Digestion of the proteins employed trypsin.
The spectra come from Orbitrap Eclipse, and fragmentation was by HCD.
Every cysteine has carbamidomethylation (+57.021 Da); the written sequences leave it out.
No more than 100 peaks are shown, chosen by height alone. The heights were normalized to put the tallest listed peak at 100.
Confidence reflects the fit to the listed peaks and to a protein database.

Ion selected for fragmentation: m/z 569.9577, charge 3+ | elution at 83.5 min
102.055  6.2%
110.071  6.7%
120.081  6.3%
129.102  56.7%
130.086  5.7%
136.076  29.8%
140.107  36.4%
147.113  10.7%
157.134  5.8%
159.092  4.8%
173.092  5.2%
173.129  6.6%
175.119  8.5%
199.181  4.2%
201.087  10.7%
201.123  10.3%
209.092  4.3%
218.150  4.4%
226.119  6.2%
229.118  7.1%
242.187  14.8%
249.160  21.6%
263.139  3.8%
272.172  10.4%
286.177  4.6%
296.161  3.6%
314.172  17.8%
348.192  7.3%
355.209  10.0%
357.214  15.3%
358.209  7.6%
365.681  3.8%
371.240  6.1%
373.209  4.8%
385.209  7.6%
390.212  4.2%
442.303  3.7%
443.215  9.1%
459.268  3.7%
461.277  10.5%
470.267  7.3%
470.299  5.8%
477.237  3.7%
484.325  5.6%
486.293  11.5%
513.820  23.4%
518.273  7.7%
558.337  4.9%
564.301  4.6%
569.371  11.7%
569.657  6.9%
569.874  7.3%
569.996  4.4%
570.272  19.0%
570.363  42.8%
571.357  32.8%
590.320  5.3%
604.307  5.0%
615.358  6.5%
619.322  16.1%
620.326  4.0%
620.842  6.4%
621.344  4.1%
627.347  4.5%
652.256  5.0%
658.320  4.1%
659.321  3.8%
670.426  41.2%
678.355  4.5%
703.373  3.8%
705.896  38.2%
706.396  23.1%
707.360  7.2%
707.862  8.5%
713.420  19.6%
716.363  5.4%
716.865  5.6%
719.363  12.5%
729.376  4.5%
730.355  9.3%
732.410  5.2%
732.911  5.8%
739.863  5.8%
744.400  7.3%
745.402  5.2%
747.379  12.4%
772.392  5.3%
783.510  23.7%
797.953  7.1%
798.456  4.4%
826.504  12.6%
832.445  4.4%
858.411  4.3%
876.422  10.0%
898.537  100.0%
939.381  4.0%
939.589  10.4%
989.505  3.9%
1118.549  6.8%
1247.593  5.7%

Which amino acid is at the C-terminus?
K, that is, lysine.

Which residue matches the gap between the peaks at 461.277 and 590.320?
Subtraction gives 129.043, which matches the residue mass of glutamate (E) (129.043).

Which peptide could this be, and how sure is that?
LYK(+56.03)EELEQTYHAK [very likely, 85%]

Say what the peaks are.
102.06 E immonium; 110.07 H immonium; 129.10 y1-H2O; 130.09 y1-NH3; 136.08 Y immonium; 147.11 y1; 201.12 y2-NH3; 218.15 y2; 249.16 a2; 355.21 y3; 365.68 y6-NH3(2+); 443.22 internal K(+56.03)EE; 461.28 b3; 477.24 internal YK(+56.03)E; 518.27 y4; 590.32 b4; 619.32 y5; 620.33 y5 M+1; 707.36 y11-H2O(2+); 707.86 y11-H2O(2+) M+1; 716.36 y11(2+); 716.87 y11(2+) M+1; 719.36 b5; 730.36 y6-NH3; 747.38 y6; 832.45 b6; 858.41 y7-H2O; 876.42 y7; 989.51 y8; 1118.55 y9; 1247.59 y10

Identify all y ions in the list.
y1, y2, y3, y4, y5, y6, y7, y8, y9, y10 and y11.